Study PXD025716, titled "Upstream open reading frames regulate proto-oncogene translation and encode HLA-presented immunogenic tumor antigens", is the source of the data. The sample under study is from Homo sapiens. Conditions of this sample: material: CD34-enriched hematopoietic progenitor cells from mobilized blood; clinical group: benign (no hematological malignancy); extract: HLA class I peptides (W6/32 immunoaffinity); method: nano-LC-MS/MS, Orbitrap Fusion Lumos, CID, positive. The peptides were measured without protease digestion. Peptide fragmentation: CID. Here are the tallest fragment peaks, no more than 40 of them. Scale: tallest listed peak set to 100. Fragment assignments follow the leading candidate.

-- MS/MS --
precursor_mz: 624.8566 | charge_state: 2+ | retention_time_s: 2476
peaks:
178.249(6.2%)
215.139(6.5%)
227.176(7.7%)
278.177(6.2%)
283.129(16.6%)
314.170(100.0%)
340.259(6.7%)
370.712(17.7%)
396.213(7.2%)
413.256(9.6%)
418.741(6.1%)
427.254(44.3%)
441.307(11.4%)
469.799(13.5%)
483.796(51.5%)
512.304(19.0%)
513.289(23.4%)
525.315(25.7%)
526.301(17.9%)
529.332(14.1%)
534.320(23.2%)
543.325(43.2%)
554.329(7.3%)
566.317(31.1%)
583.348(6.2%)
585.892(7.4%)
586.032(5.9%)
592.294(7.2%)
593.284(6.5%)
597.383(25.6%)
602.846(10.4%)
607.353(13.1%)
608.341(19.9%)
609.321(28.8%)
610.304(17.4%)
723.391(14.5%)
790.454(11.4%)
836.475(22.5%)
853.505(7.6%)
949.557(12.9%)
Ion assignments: {"283.129": "y2 +TY", "396.213": "y3 +I", "512.304": "b5", "314.170": "b6 2+ +D", "370.712": "b7 2+ +I", "853.505": "b8 +I", "427.254": "b8 2+", "483.796": "b9 2+ +I", "534.320": "b10 2+ +T", "609.321": "b6-H2O", "610.304": "b6-NH3", "723.391": "b7-NH3", "836.475": "b8-NH3", "418.741": "b8-NH3 2+", "949.557": "b9-NH3", "525.315": "b10-H2O 2+", "215.139": "internal IT", "227.176": "internal II", "340.259": "internal III", "441.307": "internal IIIT"}
Proposed peptide: RRAGADIIITY
Reliability: 0.99
Monoisotopic mass: 1247.6986 Da
Cleavages seen: 6 of 10
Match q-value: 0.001
From protein: Delta-aminolevulinic acid dehydratase (ALAD, P13716)
Protein positions: 308-318
Species: Homo sapiens
Neutral mass: 1247.699 Da